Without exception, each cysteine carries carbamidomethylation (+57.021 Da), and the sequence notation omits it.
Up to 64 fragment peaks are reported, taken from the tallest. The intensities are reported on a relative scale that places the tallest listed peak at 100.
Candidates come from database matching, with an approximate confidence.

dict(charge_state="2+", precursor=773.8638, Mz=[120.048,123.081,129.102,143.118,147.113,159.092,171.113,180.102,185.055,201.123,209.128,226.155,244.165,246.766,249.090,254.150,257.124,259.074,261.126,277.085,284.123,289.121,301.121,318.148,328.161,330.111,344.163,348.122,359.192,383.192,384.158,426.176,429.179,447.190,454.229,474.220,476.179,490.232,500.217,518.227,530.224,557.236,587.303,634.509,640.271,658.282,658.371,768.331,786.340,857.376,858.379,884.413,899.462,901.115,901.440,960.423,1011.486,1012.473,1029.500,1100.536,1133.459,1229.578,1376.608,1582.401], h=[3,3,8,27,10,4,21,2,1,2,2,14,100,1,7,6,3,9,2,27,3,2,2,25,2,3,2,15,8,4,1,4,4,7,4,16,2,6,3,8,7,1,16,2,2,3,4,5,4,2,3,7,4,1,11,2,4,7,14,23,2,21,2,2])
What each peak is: [(147.11, "y1"), (244.17, "y2"), (359.19, "y3"), (474.22, "y4"), (587.30, "y5"), (901.44, "y7"), (1029.50, "y8"), (1100.54, "y9"), (1229.58, "y10"), (1376.61, "y11"), (171.11, "b2"), (318.15, "b3"), (447.19, "b4"), (518.23, "b5"), (960.42, "b8"), (129.10, "y1-H2O"), (226.16, "y2-H2O"), (884.41, "y7-NH3"), (1011.49, "y8-H2O"), (1012.47, "y8-NH3"), (254.15, "b3-CH4SO"), (383.19, "b4-CH4SO"), (429.18, "b4-H2O"), (454.23, "b5-CH4SO"), (500.22, "b5-H2O"), (143.12, "a2"), (490.23, "a5"), (249.09, "int(M(+15.99)E-CO)"), (257.12, "int(QQ)"), (259.07, "int(M(+15.99)E-H2O)"), (261.13, "int(IM(+15.99))"), (277.09, "int(M(+15.99)E)"), (328.16, "int(AQQ)"), (330.11, "int(M(+15.99)EA-H2O)"), (348.12, "int(M(+15.99)EA)"), (476.18, "int(M(+15.99)EAQ)"), (530.22, "int(WIDD)"), (159.09, "imm(W)")]
Suggested sequence: GIM(+15.99)EAQQWIDDPK, almost certain, 99%
Modified residues: oxidation on M3 | Elemental formula: C67H103N17O23S | Monoisotopic mass: 1545.7133 Da | Precursor error: -0.2 ppm | Intensity explained: 88% | Bonds covered: 10 of 12 | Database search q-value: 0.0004 | Order not shown by the fragments: G1-I2, Q7-W8

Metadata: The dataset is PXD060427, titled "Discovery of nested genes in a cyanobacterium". The sample comes from Synechocystis sp. PCC 6803. Sample conditions: strain: PCC 6803; material: cells; genotype: wild type with plasmid pVZ322S expressing Chr1_116115-3xFLAG; treatment: bait: Chr1_116115-3xFLAG; time: 24 h after rhamnose induction; medium: CD medium (high-density cultivation); extract: anti-FLAG co-immunoprecipitation eluate. Protein cleavage by trypsin. The data come from Q Exactive HF. The software merged each recognised isotope cluster into one peak at charge 1.